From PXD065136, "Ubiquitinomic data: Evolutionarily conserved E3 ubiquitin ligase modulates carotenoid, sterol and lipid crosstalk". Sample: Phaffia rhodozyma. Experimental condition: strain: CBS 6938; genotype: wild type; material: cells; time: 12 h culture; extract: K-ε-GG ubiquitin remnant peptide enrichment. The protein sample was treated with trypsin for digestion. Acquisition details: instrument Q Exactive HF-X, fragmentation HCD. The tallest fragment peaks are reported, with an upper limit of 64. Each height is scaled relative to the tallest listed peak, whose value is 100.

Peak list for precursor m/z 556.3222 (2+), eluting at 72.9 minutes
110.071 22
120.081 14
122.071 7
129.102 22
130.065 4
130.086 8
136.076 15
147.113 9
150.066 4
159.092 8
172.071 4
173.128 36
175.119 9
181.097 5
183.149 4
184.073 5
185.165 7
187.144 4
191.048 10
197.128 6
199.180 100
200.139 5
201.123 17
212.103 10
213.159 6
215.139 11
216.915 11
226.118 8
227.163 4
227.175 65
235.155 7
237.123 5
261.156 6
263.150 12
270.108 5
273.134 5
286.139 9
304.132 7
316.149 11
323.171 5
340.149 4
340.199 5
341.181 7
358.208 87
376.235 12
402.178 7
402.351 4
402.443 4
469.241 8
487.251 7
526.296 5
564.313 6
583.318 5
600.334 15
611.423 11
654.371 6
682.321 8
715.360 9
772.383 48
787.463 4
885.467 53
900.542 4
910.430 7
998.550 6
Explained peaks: 147.113 y1; 261.156 y2; 358.208 y3; 487.251 y4; 600.334 y5; 715.360 y6; 772.383 y7; 885.467 y8; 998.550 y9; 227.175 b2; 129.102 y1-H2O; 130.086 y1-NH3; 340.199 y3-H2O; 341.181 y3-NH3; 469.241 y4-H2O; 199.180 a2; 212.103 internal PN; 286.139 internal IGD
Top hit: LLIGDLEPNK, probability 99%
PTMs: none
Precursor error: +1.2 ppm
Intensity explained: 56%
Neutral mass: 1110.630 Da